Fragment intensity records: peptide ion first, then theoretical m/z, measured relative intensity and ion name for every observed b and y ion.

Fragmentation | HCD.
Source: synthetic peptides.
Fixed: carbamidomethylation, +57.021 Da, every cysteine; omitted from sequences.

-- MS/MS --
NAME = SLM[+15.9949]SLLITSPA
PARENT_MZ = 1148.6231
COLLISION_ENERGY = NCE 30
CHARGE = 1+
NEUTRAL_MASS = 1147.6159
| ProductMz | rel_int | label |
| ---: | ---: | ---: |
| 187.108 | 30.13 | y2 |
| 348.159 | 61.62 | b3 |
| 435.191 | 47.95 | b4 |
| 548.275 | 82.18 | b5 |
| 661.359 | 100.00 | b6 |
| 774.443 | 28.76 | b7 |

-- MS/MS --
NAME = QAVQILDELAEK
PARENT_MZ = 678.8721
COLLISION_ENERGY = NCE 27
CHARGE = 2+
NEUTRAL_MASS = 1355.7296
| ProductMz | rel_int | label |
| ---: | ---: | ---: |
| 147.113 | 10.00 | y1 |
| 200.103 | 39.99 | b2 |
| 276.155 | 12.00 | y2 |
| 299.171 | 52.00 | b3 |
| 347.193 | 18.01 | y3 |
| 409.219 | 11.00 | y7++ |
| 427.230 | 11.00 | b4 |
| 460.277 | 12.00 | y4 |
| 529.790 | 7.00 | y9++ |
| 540.314 | 8.00 | b5 |
| 579.324 | 4.00 | y10++ |
| 589.319 | 18.01 | y5 |
| 653.398 | 2.00 | b6 |
| 704.346 | 47.00 | y6 |
| 817.430 | 100.00 | y7 |
| 897.468 | 2.00 | b8 |
| 930.514 | 68.99 | y8 |
| 1010.552 | 1.00 | b9 |
| 1058.573 | 52.98 | y9 |
| 1157.641 | 38.99 | y10 |
| 1228.678 | 7.00 | y11 |

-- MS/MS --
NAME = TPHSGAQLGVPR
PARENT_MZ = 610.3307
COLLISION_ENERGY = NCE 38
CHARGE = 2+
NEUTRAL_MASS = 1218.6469
| ProductMz | rel_int | label |
| ---: | ---: | ---: |
| 175.119 | 9.00 | y1 |
| 199.108 | 7.00 | b2 |
| 272.172 | 16.00 | y2 |
| 336.167 | 7.00 | b3 |
| 371.240 | 2.00 | y3 |
| 423.199 | 1.00 | b4 |
| 428.262 | 10.00 | y4 |
| 511.281 | 25.00 | y10++ |
| 541.346 | 9.00 | y5 |
| 559.807 | 2.00 | y11++ |
| 669.404 | 8.00 | y6 |
| 740.441 | 7.00 | y7 |
| 797.463 | 49.00 | y8 |
| 884.495 | 100.00 | y9 |
| 1021.554 | 22.00 | y10 |

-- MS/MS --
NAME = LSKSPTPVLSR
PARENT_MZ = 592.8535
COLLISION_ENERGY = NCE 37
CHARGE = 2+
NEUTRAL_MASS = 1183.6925
| ProductMz | rel_int | label |
| ---: | ---: | ---: |
| 175.119 | 6.00 | y1 |
| 201.123 | 4.00 | b2 |
| 262.151 | 3.00 | y2 |
| 286.182 | 4.00 | y5++ |
| 329.218 | 5.00 | b3 |
| 375.235 | 3.00 | y3 |
| 385.232 | 2.00 | y7++ |
| 416.250 | 17.00 | b4 |
| 474.303 | 2.00 | y4 |
| 492.795 | 3.00 | y9++ |
| 536.311 | 1.00 | y10++ |
| 571.356 | 24.00 | y5 |
| 672.404 | 6.00 | y6 |
| 769.457 | 100.00 | y7 |
| 856.489 | 64.01 | y8 |
| 984.584 | 6.00 | y9 |
| 1071.616 | 3.00 | y10 |

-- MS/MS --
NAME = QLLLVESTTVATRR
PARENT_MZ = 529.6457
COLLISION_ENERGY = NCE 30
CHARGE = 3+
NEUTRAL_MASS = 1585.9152
| ProductMz | rel_int | label |
| ---: | ---: | ---: |
| 175.119 | 9.00 | y1 |
| 242.150 | 9.00 | b2 |
| 355.234 | 7.00 | b3 |
| 446.254 | 18.99 | y8++ |
| 503.305 | 3.00 | y4 |
| 510.775 | 49.00 | y9++ |
| 560.309 | 100.00 | y10++ |
| 616.852 | 74.02 | y11++ |
| 673.394 | 98.00 | y12++ |
| 703.421 | 1.00 | y6 |
| 729.936 | 8.00 | y13++ |

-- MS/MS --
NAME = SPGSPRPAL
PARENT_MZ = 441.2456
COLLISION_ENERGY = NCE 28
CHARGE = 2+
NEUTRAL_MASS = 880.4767
| ProductMz | rel_int | label |
| ---: | ---: | ---: |
| 132.102 | 2.00 | y1 |
| 185.092 | 21.00 | b2 |
| 242.114 | 13.00 | b3 |
| 277.176 | 4.00 | y5++ |
| 300.192 | 3.00 | y3 |
| 329.146 | 12.00 | b4 |
| 375.698 | 2.00 | b8++ |
| 397.730 | 100.00 | y8++ |
| 456.293 | 2.00 | y4 |
| 553.346 | 56.98 | y5 |
| 582.299 | 2.00 | b6 |
| 640.378 | 18.01 | y6 |
| 697.399 | 89.99 | y7 |
| 750.389 | 2.00 | b8 |
| 794.452 | 5.00 | y8 |

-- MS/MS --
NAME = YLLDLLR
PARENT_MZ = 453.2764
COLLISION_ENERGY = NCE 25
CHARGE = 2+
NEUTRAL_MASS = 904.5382
| ProductMz | rel_int | label |
| ---: | ---: | ---: |
| 175.119 | 2.00 | y1 |
| 277.155 | 28.00 | b2 |
| 288.203 | 2.00 | y2 |
| 315.203 | 2.00 | y5++ |
| 371.745 | 1.00 | y6++ |
| 390.239 | 1.00 | b3 |
| 401.287 | 9.00 | y3 |
| 516.314 | 23.00 | y4 |
| 629.398 | 100.00 | y5 |
| 742.482 | 14.00 | y6 |

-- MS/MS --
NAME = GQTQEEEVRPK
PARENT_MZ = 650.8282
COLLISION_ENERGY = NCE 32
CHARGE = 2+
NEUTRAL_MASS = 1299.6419
| ProductMz | rel_int | label |
| ---: | ---: | ---: |
| 147.113 | 3.00 | y1 |
| 186.087 | 81.98 | b2 |
| 244.166 | 32.01 | y2 |
| 287.135 | 22.00 | b3 |
| 400.267 | 37.99 | y3 |
| 415.194 | 4.00 | b4 |
| 499.335 | 35.01 | y4 |
| 507.764 | 8.00 | y8++ |
| 544.236 | 5.00 | b5 |
| 558.288 | 62.99 | y9++ |
| 577.775 | 1.00 | b10++ |
| 622.318 | 2.00 | y10++ |
| 628.378 | 35.01 | y5 |
| 673.279 | 2.00 | b6 |
| 757.420 | 64.99 | y6 |
| 802.321 | 3.00 | b7 |
| 886.463 | 100.00 | y7 |
| 901.390 | 2.00 | b8 |
| 1014.521 | 49.00 | y8 |
| 1057.491 | 17.00 | b9 |
| 1115.569 | 75.00 | y9 |

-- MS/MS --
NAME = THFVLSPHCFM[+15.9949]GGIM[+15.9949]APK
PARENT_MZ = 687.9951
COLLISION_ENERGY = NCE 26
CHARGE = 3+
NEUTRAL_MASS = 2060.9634
| ProductMz | rel_int | label |
| ---: | ---: | ---: |
| 239.114 | 77.98 | b2 |
| 244.166 | 13.00 | y2 |
| 315.203 | 4.00 | y3 |
| 386.182 | 28.00 | b3 |
| 460.243 | 6.00 | b8++ |
| 462.238 | 2.00 | y4 |
| 485.251 | 11.00 | b4 |
| 540.258 | 6.00 | b9++ |
| 572.253 | 5.00 | y10++ |
| 598.335 | 5.00 | b5 |
| 613.792 | 4.00 | b10++ |
| 640.783 | 9.00 | y11++ |
| 685.367 | 5.00 | b6 |
| 689.309 | 23.00 | y12++ |
| 732.825 | 16.00 | y13++ |
| 744.332 | 2.00 | b13++ |
| 789.367 | 18.99 | y14++ |
| 800.874 | 3.00 | b14++ |
| 836.400 | 4.00 | y8 |
| 838.901 | 29.00 | y15++ |
| 874.391 | 2.00 | b15++ |
| 909.910 | 3.00 | b16++ |
| 912.436 | 100.00 | y16++ |
| 919.478 | 6.00 | b8 |
| 983.469 | 7.00 | y9 |
| 1143.500 | 7.00 | y10 |
| 1377.611 | 1.00 | y12 |

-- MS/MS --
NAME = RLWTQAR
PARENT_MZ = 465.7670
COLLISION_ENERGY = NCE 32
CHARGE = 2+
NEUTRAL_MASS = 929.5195
| ProductMz | rel_int | label |
| ---: | ---: | ---: |
| 175.119 | 83.35 | y1 |
| 246.156 | 6.67 | y2 |
| 270.192 | 13.33 | b2 |
| 374.215 | 6.67 | y3 |
| 456.272 | 23.33 | b3 |
| 475.262 | 26.66 | y4 |
| 557.319 | 23.33 | b4 |
| 661.342 | 83.35 | y5 |
| 685.378 | 46.66 | b5 |
| 756.415 | 46.66 | b6 |
| 774.426 | 100.00 | y6 |

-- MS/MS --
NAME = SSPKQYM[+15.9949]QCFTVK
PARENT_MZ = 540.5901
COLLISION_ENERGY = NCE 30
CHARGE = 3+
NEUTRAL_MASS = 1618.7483
| ProductMz | rel_int | label |
| ---: | ---: | ---: |
| 147.113 | 22.00 | y1 |
| 175.071 | 33.01 | b2 |
| 246.181 | 8.00 | y2 |
| 347.229 | 6.00 | y3 |
| 494.297 | 9.00 | y4 |
| 654.328 | 16.00 | y5 |
| 674.823 | 18.01 | y10++ |
| 691.341 | 25.00 | b6 |
| 723.349 | 100.00 | y11++ |
| 782.387 | 16.00 | y6 |
| 929.422 | 4.00 | y7 |
| 1092.485 | 6.00 | y8 |
| 1220.544 | 6.00 | y9 |

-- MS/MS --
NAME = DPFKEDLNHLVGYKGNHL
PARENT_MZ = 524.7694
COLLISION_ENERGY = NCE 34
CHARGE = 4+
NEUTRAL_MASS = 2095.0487
| ProductMz | rel_int | label |
| ---: | ---: | ---: |
| 132.102 | 89.99 | y1 |
| 213.087 | 56.01 | b2 |
| 269.161 | 46.00 | y2 |
| 284.664 | 12.00 | y5++ |
| 360.155 | 22.00 | b3 |
| 366.195 | 12.00 | y6++ |
| 366.664 | 7.00 | b6++ |
| 379.877 | 25.00 | y10+++ |
| 383.204 | 11.00 | y3 |
| 394.706 | 20.00 | y7++ |
| 417.891 | 12.00 | y11+++ |
| 423.206 | 33.01 | b7++ |
| 440.225 | 100.00 | y4 |
| 444.240 | 30.00 | y8++ |
| 455.586 | 18.99 | y12+++ |
| 488.250 | 13.00 | b4 |
| 493.928 | 8.00 | y13+++ |
| 500.782 | 36.01 | y9++ |
| 536.943 | 6.00 | y14+++ |
| 548.757 | 48.00 | b9++ |
| 568.320 | 43.99 | y5 |
| 569.312 | 52.00 | y10++ |
| 579.641 | 40.99 | y15+++ |
| 605.299 | 23.00 | b10++ |
| 617.293 | 46.00 | b5 |
| 626.333 | 32.01 | y11++ |
| 628.664 | 38.99 | y16+++ |
| 655.659 | 12.00 | b17+++ |
| 661.015 | 7.00 | y17+++ |
| 683.344 | 18.01 | b12++ |
| 731.383 | 16.00 | y6 |
| 732.320 | 22.00 | b6 |
| 740.389 | 14.00 | y13++ |
| 788.405 | 60.99 | y7 |
| 804.910 | 26.00 | y14++ |
| 845.404 | 17.00 | b7 |
| 887.473 | 42.99 | y8 |
| 959.447 | 18.99 | b8 |
| 1000.557 | 11.00 | y9 |